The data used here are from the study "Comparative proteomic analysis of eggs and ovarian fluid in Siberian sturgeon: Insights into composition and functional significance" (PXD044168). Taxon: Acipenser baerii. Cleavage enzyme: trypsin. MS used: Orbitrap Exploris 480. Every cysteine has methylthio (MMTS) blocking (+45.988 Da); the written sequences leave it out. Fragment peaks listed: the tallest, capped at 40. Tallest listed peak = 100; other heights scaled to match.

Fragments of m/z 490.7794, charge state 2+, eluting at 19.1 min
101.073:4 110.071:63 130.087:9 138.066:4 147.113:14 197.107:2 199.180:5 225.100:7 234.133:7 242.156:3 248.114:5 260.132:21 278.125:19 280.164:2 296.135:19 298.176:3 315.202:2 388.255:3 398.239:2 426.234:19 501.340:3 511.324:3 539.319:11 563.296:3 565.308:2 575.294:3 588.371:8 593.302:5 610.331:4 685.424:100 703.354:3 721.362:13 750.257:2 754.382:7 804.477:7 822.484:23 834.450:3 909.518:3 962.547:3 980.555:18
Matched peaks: y1 147.113, y3 388.255, y4 501.340, y5 588.371, y6 685.424, y7 822.484, y8 909.518, b3 296.135, b6 593.302, b7 721.362, b8 834.450, y1-NH3 130.087, y7-H2O 804.477, b3-H2O 278.125, b6-H2O 575.294, b7-H2O 703.354, a6 565.308, p 980.555, internal SH 225.100, internal PSL-H2O 280.164, internal PSL 298.176, internal PSLQ 426.234, internal PSLQI 539.319, immonium H 110.071
Peptide call: ASHPSLQIK (99%)
Measured neutral mass: 979.544 Da; Peptide ends: one end was not made by the enzyme